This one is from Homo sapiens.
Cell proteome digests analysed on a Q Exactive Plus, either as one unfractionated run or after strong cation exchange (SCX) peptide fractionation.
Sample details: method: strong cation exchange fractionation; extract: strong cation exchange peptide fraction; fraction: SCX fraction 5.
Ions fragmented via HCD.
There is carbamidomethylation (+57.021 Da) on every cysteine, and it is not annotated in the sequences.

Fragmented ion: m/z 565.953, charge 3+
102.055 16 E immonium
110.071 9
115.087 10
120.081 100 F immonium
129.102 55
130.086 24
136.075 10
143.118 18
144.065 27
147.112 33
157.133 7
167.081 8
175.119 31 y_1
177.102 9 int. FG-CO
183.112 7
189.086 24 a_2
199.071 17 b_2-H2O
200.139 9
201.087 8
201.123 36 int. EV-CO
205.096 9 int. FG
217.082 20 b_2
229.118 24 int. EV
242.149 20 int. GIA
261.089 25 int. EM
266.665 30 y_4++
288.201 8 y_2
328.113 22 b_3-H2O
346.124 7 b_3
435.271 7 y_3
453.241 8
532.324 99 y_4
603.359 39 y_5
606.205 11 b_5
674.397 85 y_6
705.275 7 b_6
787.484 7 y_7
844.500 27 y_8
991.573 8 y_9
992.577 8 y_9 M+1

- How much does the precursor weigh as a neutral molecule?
  1694.837 Da. Working: subtract the proton mass 1.00728 from the m/z, then multiply by 3.

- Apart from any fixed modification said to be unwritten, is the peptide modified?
  Modifications to report: none.

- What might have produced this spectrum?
  DTEMEVFGIAAPFLR
Reliability: 0.99
Could also be: none

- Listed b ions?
  b2, b3, b5 and b6.

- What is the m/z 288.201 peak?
  m/z 288.201 represents y_2, namely the last 2 residues (LR), charge 1+.